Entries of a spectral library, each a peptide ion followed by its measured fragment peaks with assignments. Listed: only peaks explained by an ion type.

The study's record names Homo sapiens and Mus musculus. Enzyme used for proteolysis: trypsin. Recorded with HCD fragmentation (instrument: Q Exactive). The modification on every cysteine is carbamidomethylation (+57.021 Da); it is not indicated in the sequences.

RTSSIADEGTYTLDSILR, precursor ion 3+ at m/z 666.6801
158.092 11 y1-NH3
175.119 70 y1
288.203 22 y2
488.317 29 y4
545.302 31 b5
603.350 69 y5
616.339 12 b6
699.411 21 y6-NH3
716.435 46 y6
731.367 48 b7
817.479 81 y7
860.410 24 b8
861.417 24 b8 isotope
903.454 100 b17-H2O++
917.433 26 b9
980.546 37 y8
1000.473 22 b10-H2O
1018.481 25 b10
Certainty: 99%

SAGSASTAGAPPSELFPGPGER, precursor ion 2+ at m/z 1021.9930
159.076 1 b2
175.119 2 y1
285.121 2 b4-H2O
356.154 5 b5-H2O
374.166 4 b5
443.189 1 b6-H2O
458.239 1 y4
524.273 2 PPSEL internal
544.239 1 b7-H2O
612.311 27 y6
615.275 5 b8-H2O
641.826 15 y12++
671.340 5 PPSELF internal
672.297 2 b9-H2O
690.305 1 b9
733.348 2 a10
743.333 8 b10-H2O
759.382 8 y7
761.348 5 b10
872.459 6 y8
1185.593 6 y11
1264.632 2 y12-H2O
1265.632 4 y12-NH3
1282.644 100 y12
1353.673 5 y13
1410.704 22 y14
1481.736 9 y15
1582.782 5 y16
1669.797 6 y17
Certainty: 99%